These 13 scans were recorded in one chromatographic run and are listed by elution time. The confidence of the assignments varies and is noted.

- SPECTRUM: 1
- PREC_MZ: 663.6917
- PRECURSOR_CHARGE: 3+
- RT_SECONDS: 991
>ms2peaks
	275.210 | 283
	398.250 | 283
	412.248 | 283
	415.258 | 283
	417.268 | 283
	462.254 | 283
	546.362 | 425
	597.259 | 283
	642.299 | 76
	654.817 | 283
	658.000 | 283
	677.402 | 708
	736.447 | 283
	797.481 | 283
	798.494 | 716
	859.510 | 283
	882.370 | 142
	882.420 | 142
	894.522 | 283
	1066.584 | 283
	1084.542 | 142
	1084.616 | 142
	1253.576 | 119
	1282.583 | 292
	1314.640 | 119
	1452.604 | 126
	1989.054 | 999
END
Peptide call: LNRLPAASAGDM(+15.99)VMATVKK
Match confidence: 90%
Fragment assignments: {"677.402": "y6", "546.362": "y5", "275.210": "y2", "412.248": "b8 2+", "462.254": "y8 2+", "736.447": "b7", "859.510": "y8-CH4SO", "894.522": "b9", "1066.584": "b11"}

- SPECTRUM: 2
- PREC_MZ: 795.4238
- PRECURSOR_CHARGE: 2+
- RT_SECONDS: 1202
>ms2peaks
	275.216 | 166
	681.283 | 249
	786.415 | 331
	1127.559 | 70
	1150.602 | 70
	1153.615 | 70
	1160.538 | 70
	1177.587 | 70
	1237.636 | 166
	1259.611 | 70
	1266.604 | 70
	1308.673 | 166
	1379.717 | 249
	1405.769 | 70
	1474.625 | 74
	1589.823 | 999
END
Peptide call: LPAASAGDMVMATVKK
Match confidence: 90%
Fragment assignments: {"786.415": "precursor-H2O 2+", "1379.717": "y14", "1237.636": "y12", "1308.673": "y13", "1150.602": "y11"}

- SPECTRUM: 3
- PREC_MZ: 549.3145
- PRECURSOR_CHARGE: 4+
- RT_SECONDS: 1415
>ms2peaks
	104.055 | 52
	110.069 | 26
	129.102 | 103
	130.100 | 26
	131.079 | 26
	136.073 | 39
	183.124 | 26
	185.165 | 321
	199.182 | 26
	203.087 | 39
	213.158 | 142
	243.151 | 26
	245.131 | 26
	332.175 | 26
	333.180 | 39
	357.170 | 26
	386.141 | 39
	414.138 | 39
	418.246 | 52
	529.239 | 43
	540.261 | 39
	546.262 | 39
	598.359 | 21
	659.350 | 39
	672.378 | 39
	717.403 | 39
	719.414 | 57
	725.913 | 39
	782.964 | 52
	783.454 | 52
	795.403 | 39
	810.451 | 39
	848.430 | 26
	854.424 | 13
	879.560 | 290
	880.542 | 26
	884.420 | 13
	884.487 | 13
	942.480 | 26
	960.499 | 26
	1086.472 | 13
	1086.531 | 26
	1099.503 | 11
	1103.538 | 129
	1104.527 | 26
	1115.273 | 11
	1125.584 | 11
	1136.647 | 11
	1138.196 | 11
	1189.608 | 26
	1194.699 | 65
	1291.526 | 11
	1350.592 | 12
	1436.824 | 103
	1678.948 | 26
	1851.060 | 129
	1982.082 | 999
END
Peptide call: VIMATNKIESLDPALIRPGR
Match confidence: 90%
Fragment assignments: {"1982.082": "y18", "185.165": "a2", "879.560": "y8", "213.158": "b2", "1851.060": "y17", "1436.824": "y13", "1194.699": "y11", "104.055": "imm(M)", "782.964": "y14 2+", "243.151": "y4 2+", "245.131": "internal IM", "1678.948": "y15"}

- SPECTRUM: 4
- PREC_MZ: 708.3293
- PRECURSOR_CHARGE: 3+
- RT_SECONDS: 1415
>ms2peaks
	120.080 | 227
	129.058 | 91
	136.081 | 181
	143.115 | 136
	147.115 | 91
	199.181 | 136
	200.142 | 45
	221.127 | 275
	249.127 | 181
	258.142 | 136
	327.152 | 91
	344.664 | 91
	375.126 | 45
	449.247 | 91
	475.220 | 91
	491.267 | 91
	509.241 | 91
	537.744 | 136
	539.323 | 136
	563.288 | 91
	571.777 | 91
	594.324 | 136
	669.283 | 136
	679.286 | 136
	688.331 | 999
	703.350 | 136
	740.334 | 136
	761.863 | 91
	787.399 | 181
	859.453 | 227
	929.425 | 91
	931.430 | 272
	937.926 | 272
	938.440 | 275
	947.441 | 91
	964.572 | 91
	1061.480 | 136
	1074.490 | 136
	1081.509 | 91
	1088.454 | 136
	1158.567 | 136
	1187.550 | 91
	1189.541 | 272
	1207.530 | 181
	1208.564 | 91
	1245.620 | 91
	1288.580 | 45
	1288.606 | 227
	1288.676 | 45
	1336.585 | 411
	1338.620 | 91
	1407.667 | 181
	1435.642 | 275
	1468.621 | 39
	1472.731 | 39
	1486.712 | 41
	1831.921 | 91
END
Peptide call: TFFTRYDFEEVPSDGANK
Match confidence: 90%
Fragment assignments: {"688.331": "y7", "1336.585": "b10", "221.127": "a2", "1435.642": "b11", "931.430": "b7", "937.926": "y16 2+", "1189.541": "b9-H2O", "120.080": "imm(F)", "249.127": "b2", "787.399": "y8", "1207.530": "b9", "1407.667": "a11", "1061.480": "b8-NH3", "147.115": "y1", "344.664": "y7 2+", "929.425": "y16-NH3 2+"}

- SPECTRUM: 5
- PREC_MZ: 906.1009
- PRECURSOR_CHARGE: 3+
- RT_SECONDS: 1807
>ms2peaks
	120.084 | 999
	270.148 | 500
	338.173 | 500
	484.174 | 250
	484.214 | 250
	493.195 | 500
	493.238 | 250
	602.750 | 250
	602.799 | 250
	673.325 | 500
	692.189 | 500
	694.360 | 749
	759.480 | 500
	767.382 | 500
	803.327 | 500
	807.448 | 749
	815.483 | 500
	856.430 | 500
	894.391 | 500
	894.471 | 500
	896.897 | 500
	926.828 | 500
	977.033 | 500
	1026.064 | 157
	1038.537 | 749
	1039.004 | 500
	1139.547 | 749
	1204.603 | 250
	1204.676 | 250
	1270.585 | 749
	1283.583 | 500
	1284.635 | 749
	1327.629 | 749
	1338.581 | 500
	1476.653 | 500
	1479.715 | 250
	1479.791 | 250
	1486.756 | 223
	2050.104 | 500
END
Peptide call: AVAFSQYPQFSYSTTGSSINELYR
Match confidence: 90%
Fragment assignments: {"120.084": "imm(F)", "694.360": "y5", "807.448": "y6", "1038.537": "y9", "1139.547": "b10", "1327.629": "y12", "767.382": "b7", "894.471": "y7", "1476.653": "b13"}

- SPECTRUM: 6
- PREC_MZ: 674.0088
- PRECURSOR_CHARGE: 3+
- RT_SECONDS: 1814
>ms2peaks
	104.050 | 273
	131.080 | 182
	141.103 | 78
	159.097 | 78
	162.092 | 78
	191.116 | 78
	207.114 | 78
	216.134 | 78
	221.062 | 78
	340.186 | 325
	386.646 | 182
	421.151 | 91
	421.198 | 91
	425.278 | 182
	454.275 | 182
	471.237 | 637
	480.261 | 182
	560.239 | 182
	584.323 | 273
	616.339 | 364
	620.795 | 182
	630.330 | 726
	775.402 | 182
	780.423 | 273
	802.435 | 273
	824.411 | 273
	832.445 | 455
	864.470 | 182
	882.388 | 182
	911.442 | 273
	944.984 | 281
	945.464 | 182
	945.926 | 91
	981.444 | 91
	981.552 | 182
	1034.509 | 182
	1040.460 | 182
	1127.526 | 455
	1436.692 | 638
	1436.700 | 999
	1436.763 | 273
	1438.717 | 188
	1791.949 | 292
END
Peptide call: MPELIPVLSESM(+15.99)WDTKK
Match confidence: 99%
Fragment assignments: {"1436.700": "y12", "630.330": "y16 3+", "340.186": "internal PEL", "1791.949": "y15", "944.984": "y16 2+", "104.050": "imm(M)", "780.423": "b7", "824.411": "y6", "911.442": "y7", "620.795": "y10 2+", "775.402": "y13 2+", "1040.460": "y8", "421.151": "internal SM(+15.99)W"}

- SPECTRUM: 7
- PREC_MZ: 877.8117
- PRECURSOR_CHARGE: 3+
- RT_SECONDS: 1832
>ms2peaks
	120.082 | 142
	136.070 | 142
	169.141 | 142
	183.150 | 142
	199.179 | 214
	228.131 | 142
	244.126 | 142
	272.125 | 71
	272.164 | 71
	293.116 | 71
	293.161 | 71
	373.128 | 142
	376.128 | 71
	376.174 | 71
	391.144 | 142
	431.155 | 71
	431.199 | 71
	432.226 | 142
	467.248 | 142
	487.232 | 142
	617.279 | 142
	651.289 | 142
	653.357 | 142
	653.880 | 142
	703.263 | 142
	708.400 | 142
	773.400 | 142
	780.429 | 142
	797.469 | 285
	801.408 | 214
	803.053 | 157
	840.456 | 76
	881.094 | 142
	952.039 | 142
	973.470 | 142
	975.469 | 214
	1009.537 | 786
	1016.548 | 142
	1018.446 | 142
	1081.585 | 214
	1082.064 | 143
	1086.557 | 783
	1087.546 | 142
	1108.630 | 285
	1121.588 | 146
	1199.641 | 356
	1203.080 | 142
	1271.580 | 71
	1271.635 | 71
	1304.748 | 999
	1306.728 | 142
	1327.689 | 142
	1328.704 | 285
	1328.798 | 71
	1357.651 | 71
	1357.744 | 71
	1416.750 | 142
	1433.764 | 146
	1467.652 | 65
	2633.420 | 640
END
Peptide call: ILDKMEADGLIQPVVPDKVFTFR
Match confidence: 90%
Fragment assignments: {"1304.748": "y11", "1009.537": "y8", "1086.557": "b10", "1199.641": "b11", "797.469": "y6", "1108.630": "y9", "199.179": "a2", "801.408": "b7", "1081.585": "y19 2+", "120.082": "imm(F)", "487.232": "b9 2+", "708.400": "y12-NH3 2+", "780.429": "y6-NH3", "973.470": "b9", "1327.689": "b12"}

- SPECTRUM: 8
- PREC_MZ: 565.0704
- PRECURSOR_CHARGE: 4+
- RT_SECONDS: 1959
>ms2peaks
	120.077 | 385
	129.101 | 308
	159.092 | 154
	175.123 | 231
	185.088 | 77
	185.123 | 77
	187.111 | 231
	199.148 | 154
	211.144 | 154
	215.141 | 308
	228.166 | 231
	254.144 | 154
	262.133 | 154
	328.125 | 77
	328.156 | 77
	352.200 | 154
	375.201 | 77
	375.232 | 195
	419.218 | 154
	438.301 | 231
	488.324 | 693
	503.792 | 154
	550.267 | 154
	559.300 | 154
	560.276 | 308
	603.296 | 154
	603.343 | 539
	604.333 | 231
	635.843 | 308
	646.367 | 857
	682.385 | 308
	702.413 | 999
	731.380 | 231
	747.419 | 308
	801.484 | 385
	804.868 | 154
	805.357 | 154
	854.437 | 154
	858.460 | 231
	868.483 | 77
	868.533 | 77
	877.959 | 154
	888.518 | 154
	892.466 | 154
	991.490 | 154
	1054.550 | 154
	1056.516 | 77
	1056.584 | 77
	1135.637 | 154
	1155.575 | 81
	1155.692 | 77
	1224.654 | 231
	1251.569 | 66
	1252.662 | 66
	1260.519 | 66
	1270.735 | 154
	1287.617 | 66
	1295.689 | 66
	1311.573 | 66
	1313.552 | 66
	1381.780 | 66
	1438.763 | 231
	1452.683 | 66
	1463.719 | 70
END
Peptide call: LTGMSLRVPTVDVSVVDLTVR
Match confidence: 90%
Fragment assignments: {"702.413": "y6", "488.324": "y4", "603.343": "y5", "801.484": "y7", "215.141": "b2", "635.843": "b12 2+", "1438.763": "b14-H2O", "375.232": "y3", "888.518": "y8", "1056.584": "b10", "1252.662": "b12-H2O", "1381.780": "y13-H2O"}

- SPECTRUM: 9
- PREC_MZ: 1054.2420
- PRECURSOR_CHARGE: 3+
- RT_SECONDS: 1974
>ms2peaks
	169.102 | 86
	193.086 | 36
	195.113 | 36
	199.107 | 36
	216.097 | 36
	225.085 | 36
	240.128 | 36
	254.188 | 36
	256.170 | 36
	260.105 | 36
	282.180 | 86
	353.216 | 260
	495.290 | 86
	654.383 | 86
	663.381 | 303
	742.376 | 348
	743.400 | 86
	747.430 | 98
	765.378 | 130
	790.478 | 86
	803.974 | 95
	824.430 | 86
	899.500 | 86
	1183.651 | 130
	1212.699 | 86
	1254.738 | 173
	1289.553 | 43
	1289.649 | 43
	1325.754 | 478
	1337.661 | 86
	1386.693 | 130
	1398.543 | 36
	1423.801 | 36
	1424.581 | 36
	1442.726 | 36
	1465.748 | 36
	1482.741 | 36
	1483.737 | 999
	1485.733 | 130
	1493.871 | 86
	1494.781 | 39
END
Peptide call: KLVGNPQLSFVAAPALAPPEVQVDAELMQK
Match confidence: 60%
Alternatives: something unlisted (40%)
Fragment assignments: {"1483.737": "y13", "1325.754": "b13", "742.376": "y13 2+", "663.381": "b13 2+", "353.216": "internal APAL", "1254.738": "b12", "1386.693": "y12", "747.430": "b15 2+", "803.974": "b16 2+", "282.180": "internal PAL", "495.290": "b5-NH3", "654.383": "b13-H2O 2+", "1493.871": "b15", "1289.649": "y11", "195.113": "internal PP", "260.105": "internal MQ", "1465.748": "y13-H2O"}

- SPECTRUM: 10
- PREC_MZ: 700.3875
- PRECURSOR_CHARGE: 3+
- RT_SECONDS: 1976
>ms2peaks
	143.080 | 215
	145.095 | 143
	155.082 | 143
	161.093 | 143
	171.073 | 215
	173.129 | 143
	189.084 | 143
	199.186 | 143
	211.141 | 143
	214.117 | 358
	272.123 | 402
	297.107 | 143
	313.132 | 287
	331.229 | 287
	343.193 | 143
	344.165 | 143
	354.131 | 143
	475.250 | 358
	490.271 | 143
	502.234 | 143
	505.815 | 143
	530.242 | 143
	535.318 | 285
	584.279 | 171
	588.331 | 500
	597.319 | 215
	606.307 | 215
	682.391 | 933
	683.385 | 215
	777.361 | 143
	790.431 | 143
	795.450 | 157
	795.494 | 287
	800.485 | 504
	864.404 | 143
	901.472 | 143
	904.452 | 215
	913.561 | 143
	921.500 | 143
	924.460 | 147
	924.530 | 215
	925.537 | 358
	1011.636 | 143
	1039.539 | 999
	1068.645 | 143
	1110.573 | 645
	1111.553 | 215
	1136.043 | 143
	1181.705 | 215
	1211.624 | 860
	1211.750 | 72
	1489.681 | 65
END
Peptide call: INYNTVGGVNGPLVILDNVK
Match confidence: 90%
Fragment assignments: {"800.485": "y7", "588.331": "y5", "475.250": "y4", "1181.705": "y11", "343.193": "y3-NH3", "505.815": "y9 2+", "913.561": "y8"}
Looks chimeric with: TSTADELFGFIAK (2+, m/z 700.36): y5 535.318, y6 682.391, y9 1039.539, y10 1110.573, y11 1211.624

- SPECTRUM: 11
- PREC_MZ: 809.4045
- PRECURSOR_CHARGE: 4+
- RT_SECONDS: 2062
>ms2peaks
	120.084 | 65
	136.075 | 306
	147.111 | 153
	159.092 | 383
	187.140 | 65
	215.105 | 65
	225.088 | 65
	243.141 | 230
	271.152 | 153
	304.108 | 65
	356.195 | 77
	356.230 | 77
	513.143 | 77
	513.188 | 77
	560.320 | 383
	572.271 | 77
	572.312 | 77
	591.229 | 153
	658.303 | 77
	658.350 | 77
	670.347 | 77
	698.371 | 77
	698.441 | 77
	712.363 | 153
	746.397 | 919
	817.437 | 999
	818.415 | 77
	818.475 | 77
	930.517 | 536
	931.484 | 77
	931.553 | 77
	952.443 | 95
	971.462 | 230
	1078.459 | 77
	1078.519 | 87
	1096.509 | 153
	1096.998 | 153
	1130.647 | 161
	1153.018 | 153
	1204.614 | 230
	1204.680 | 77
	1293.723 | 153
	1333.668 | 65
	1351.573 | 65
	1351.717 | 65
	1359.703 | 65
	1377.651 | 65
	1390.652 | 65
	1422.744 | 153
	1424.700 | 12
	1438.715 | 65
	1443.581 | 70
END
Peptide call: KFQDKDTEVLFASTDSEYSLLAWTNVAR
Match confidence: 90%
Fragment assignments: {"817.437": "y7", "746.397": "y6", "930.517": "y8", "159.092": "imm(W)", "560.320": "y5", "136.075": "imm(Y)", "971.462": "b17 2+", "1204.614": "b10", "1130.647": "y10", "1096.509": "b19 2+", "1422.744": "b12", "1333.668": "b11-H2O"}

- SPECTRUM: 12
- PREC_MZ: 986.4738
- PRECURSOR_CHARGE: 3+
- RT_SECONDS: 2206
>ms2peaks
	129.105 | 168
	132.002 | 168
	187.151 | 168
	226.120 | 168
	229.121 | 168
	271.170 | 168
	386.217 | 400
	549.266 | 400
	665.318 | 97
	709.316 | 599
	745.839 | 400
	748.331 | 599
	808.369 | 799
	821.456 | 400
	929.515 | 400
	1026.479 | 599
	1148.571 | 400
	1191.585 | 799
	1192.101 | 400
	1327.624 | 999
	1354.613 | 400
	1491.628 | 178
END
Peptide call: SEDLMATAKPYFIYPGFAFVC(+57.02)YPNR
Match confidence: 90%
Fragment assignments: {"1327.624": "y11", "808.369": "y6", "1191.585": "y20 2+", "709.316": "y5", "748.331": "b7", "1026.479": "y8", "386.217": "y3", "745.839": "y12 2+", "1354.613": "b12"}

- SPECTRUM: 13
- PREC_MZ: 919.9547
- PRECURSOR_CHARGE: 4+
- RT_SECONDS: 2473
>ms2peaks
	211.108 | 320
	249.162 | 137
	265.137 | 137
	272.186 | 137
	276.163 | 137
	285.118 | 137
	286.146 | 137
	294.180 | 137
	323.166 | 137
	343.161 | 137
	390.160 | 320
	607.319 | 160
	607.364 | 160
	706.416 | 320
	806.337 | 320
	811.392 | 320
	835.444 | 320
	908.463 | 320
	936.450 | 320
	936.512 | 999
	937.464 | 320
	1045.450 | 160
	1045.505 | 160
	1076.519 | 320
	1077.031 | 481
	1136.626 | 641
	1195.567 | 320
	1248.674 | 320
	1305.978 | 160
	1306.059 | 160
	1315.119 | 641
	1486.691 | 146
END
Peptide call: LKEEFIMDTSFPARIEEDPYESLTEVEALFK
Match confidence: 60%
Alternatives: something unlisted (40%)
Fragment assignments: {"936.512": "y8", "1136.626": "y10", "706.416": "y6", "835.444": "y7", "1076.519": "b18 2+", "294.180": "y2"}

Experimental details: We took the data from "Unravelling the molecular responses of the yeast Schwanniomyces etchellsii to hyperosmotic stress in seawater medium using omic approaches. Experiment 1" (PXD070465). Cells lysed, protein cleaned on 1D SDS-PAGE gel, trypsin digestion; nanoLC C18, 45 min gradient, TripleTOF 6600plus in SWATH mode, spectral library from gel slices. Recorded for this sample: organism: Schwanniomyces etchellsii; strain: CECT 11406; material: yeast cells. Cleavage enzyme: trypsin. For these measurements the instrument was TripleTOF 6600+.